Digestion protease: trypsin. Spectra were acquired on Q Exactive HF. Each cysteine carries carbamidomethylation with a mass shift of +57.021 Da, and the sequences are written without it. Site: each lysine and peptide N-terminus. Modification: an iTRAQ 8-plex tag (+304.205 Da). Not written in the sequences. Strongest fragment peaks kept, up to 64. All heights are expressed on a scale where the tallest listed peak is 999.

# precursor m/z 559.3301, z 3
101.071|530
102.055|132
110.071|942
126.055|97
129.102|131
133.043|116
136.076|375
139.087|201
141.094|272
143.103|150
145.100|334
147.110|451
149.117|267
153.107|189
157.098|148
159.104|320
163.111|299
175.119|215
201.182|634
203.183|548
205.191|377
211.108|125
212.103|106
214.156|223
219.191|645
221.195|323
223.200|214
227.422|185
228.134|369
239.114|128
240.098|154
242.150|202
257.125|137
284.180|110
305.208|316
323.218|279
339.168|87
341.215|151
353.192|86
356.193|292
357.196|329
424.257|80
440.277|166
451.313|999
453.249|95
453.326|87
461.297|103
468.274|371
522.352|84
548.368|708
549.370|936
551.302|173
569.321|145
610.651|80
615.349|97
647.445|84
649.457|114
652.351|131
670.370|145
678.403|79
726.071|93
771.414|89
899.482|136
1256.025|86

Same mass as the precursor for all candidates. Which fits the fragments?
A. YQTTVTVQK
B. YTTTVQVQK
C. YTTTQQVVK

Answer: C

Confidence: secure, 99%
Annotation: 101.071 immonium Q; 136.076 immonium Y; 440.277 a1; 451.313 y1; 468.274 b1; 551.302 b2-H2O; 569.321 b2; 649.457 y3; 652.351 b3-H2O; 670.370 b3; 771.414 b4; 899.482 b5